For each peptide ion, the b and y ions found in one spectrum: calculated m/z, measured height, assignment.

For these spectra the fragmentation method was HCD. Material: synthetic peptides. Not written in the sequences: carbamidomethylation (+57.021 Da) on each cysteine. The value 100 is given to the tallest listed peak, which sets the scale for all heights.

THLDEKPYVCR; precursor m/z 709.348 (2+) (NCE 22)
175.119	29 y1
239.114	74 b2
352.198	41 b3
467.225	50 b4
590.295	54 y9^2+
596.267	23 b5
658.824	44 y10^2+
694.334	100 y5
724.362	54 b6
822.429	43 y6
951.472	30 y7
1066.499	59 y8
1179.583	81 y9

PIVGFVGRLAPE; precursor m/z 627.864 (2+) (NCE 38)
148.060	2 y1
211.144	71 b2
245.113	36 y2
310.213	6 b3
316.150	3 y3
367.234	5 b4
413.750	2 b8^2+
470.292	1 b9^2+
514.302	2 b5
585.336	3 y5
642.357	15 y6
741.425	18 y7
826.493	4 b8
888.494	14 y8
939.577	2 b9
945.515	72 y9
1010.615	7 b10
1044.584	100 y10
1157.668	15 y11

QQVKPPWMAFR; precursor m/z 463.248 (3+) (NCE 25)
175.119	8 y1
197.116	1 y3^2+
257.124	4 b2
262.636	6 y4^2+
322.187	10 y2
339.700	1 b6^2+
356.193	1 b3
393.224	64 y3
404.202	7 y6^2+
432.740	1 b7^2+
452.729	100 y7^2+
516.776	48 y8^2+
524.265	81 y4
566.310	13 y9^2+
581.341	1 b5
607.313	1 b10^2+
630.340	3 y10^2+
710.344	19 y5
807.397	13 y6
904.450	16 y7

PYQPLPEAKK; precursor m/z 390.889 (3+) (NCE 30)
147.113	8 y1
173.626	1 y3^2+
261.123	17 b2
275.208	12 y2
286.674	16 y5^2+
346.245	21 y3
389.182	100 b3
475.287	9 y4
486.235	61 b4
572.340	81 y5
599.319	3 b5
685.424	1 y6
782.477	3 y7

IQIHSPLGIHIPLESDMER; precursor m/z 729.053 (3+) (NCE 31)
175.119	8 y1
242.150	18 b2
355.234	3 b3
435.202	9 y3
488.724	9 y8^2+
492.293	5 b4
545.266	1 y9^2+
548.817	35 b10^2+
550.229	1 y4
579.325	8 b5
605.359	8 b11^2+
613.795	2 y10^2+
637.261	6 y5
698.848	1 y12^2+
766.304	6 y6
789.462	2 b7
803.917	5 y14^2+
846.483	10 b8
847.433	9 y15^2+
879.388	5 y7
915.962	5 y16^2+
959.567	29 b9
972.504	3 y17^2+
976.440	100 y8
1089.525	9 y9
1096.626	4 b10
1209.710	2 b11
1226.583	4 y10
1396.689	1 y12

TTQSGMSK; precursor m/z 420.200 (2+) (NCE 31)
147.113	28 y1
203.103	46 b2
234.145	68 y2
365.185	21 y3
369.676	6 y7^2+
422.207	29 y4
509.239	100 y5
637.297	80 y6
738.345	30 y7

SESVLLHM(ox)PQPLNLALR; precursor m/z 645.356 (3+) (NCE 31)
175.119	8 y1
217.082	53 b2
288.203	3 y2
304.114	19 b3
359.240	4 y3
398.756	9 y7^2+
403.182	5 b4
457.226	2 b8^2+
472.324	3 y4
516.266	4 b5
569.782	3 b10^2+
584.829	3 y10^2+
586.367	25 y5
653.358	14 y11^2+
699.451	5 y6
709.900	5 y12^2+
766.443	14 y13^2+
796.504	100 y7
815.977	7 y14^2+
859.493	26 y15^2+
913.445	4 b8
1021.615	55 y9
1138.556	3 b10
1168.651	7 y10

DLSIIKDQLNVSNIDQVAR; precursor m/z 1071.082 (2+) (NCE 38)
175.119	28 y1
229.118	65 b2
246.156	11 y2
316.150	100 b3
345.224	9 y3
429.234	14 b4
473.283	100 y4
542.318	4 b5
588.310	17 y5
701.394	10 y6
785.440	9 b7
800.426	4 y14^2+
815.437	11 y7
902.469	49 y8
913.499	4 b8
1001.537	23 y9
1115.580	53 y10
1228.664	37 y11
1356.723	37 y12
1471.750	48 y13
1599.845	36 y14
1712.929	12 y15

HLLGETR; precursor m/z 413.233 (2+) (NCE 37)
175.119	42 y1
251.150	70 b2
276.167	98 y2
364.234	2 b3
405.209	2 y3
421.256	1 b4
462.231	29 y4
550.298	2 b5
575.315	100 y5
688.399	65 y6